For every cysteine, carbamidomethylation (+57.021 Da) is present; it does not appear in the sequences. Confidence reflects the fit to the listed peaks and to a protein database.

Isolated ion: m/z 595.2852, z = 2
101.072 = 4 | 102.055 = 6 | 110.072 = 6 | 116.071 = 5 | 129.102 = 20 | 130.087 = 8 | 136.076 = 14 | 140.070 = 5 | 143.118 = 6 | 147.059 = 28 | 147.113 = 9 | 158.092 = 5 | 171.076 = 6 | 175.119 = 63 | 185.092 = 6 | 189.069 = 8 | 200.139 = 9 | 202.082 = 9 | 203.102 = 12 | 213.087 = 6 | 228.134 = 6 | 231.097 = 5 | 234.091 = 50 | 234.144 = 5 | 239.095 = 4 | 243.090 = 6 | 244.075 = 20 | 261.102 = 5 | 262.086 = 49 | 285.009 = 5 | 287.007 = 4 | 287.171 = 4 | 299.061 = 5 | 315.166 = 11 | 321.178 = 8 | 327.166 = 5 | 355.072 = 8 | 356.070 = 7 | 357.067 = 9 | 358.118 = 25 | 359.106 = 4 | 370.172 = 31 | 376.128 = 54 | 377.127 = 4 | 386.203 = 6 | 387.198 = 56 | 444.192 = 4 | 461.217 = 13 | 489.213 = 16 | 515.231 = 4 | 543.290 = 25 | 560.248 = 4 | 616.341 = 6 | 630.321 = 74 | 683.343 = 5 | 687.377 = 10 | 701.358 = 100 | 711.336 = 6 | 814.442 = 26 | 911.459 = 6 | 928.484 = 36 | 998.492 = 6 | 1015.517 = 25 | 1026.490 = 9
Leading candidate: [Carbamyl]-MSNLASGVPDR 85%
Modified residues: carbamylation on the N-terminus; Molecular formula: C47H80N16O18S; Explained intensity: 77%; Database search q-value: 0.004; Observed mass: 1188.556 Da
Fragment ions: 175.119 is y1+, 387.198 is y3+, 543.290 is y5+, 630.321 is y6+, 701.358 is y7+, 814.442 is y8+, 928.484 is y9+, 1015.517 is y10+, 262.086 is b2+, 376.128 is b3+, 489.213 is b4+, 560.248 is b5+, 158.092 is y1-NH3+, 370.172 is y3-NH3+, 683.343 is y7-H2O+, 911.459 is y9-NH3+, 998.492 is y10-NH3+, 244.075 is b2-H2O+, 358.118 is b3-H2O+, 359.106 is b3-NH3+, 147.059 is a1+, 234.091 is a2+, 461.217 is a4+, 185.092 is internal PD-CO, 200.139 is internal NL-CO, 202.082 is internal SN, 213.087 is internal PD, 228.134 is internal NL, 315.166 is internal SNL, 386.203 is internal SNLA

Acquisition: Digest: trypsin. How were the spectra acquired? On Q Exactive HF, using HCD.